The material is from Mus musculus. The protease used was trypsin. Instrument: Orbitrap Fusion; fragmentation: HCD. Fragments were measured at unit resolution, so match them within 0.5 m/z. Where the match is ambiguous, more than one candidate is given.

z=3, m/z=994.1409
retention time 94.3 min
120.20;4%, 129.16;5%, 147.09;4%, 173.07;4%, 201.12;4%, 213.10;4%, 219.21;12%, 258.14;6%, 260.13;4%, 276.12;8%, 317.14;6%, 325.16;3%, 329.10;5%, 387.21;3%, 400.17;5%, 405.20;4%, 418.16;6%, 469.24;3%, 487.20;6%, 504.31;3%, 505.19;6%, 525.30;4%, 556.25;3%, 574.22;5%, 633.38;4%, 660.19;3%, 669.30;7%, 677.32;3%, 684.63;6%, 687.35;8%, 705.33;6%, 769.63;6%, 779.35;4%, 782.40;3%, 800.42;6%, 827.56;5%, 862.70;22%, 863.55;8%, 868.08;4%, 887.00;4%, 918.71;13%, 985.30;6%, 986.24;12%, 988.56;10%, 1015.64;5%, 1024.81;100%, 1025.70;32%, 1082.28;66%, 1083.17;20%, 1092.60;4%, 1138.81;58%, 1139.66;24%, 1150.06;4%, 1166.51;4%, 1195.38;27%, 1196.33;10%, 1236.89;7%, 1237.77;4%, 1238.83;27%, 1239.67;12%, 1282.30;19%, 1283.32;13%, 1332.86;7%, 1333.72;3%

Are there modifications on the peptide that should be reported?
No modifications to list.

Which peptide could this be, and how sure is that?
1. GSGDTSSLIDPDTSLSELRESLSEVEEK [0.99]

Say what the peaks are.
* 147.09 = y_1 +K
* 276.12 = y_2 +E
* 405.20 = y_3 +E
* 504.31 = y_4 +V
* 633.38 = y_5 +E
* 525.30 = y_9++
* 868.08 = y_15++
* 918.71 = y_16++ +T
* 1024.81 = y_18++ +PD
* 1082.28 = y_19++ +D
* 1138.81 = y_20++ +I
* 1195.38 = y_21++ +L
* 1238.83 = y_22++ +S
* 1282.30 = y_23++ +S
* 1332.86 = y_24++ +T
* 317.14 = b_4
* 418.16 = b_5 +T
* 505.19 = b_6 +S
* 705.33 = b_8 +SL
* 129.16 = y_1-H2O
* 258.14 = y_2-H2O
* 387.21 = y_3-H2O
* 400.17 = b_5-H2O
* 574.22 = b_7-H2O
* 687.35 = b_8-H2O
* 800.42 = b_9-H2O
* 988.56 = parent-H2O+++

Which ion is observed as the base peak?
That's y_18++ at m/z 1024.81, in other words the last 18 residues (PDTSLSELRESLSEVEEK), charge 2+.

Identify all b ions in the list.
b4, b5, b6 and b8.